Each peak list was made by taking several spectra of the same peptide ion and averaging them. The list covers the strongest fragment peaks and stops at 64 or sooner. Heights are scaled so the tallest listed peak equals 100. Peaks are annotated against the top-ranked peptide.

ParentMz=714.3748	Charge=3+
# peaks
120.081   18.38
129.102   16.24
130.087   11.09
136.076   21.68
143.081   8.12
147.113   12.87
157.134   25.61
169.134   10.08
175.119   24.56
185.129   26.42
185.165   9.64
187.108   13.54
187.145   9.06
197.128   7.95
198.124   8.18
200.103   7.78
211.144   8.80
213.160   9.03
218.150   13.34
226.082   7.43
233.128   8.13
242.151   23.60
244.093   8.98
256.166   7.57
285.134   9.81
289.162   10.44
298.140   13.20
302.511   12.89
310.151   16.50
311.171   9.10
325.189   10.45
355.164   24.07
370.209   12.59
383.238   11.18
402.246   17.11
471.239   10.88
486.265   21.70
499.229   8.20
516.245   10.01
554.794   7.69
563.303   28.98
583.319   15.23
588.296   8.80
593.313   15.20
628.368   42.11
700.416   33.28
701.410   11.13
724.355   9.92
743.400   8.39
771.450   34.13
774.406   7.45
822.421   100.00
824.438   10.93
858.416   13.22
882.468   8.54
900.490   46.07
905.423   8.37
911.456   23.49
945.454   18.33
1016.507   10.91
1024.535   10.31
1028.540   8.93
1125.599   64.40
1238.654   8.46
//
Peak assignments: {"y1+": 175.12, "y2+": 289.16, "y3+": 402.25, "y6+": 700.42, "y7+": 771.45, "y8+": 900.49, "y9+": 1028.54, "y10+": 1125.60, "y10++": 563.30, "b2+": 185.13, "b4+": 370.21, "b7+": 774.41, "b10+": 1016.51, "y8-H2O+": 882.47, "y10-NH3++": 554.79, "b5-NH3+": 516.25, "a2+": 157.13, "internal AA": 143.08, "internal LQ": 242.15, "internal PQE": 355.16, "Imm-Y": 136.08, "y6+ isotope": 701.41}
Peptide call: LANAYLQGGQPQEAANILNR
Posterior probability: 0.99
Modifications: none | Elemental formula: C92H149N29O30 | Theoretical neutral mass: 2140.1025 Da | Cleavages seen: 11 of 19 | Protein's organism: Escherichia coli | Stretches of unproven order: L1-A2, N3-A4, Y5-Q7, G8-Q10, A15-I17

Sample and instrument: Taxonomy: Escherichia coli. Fragment ions were generated by HCD.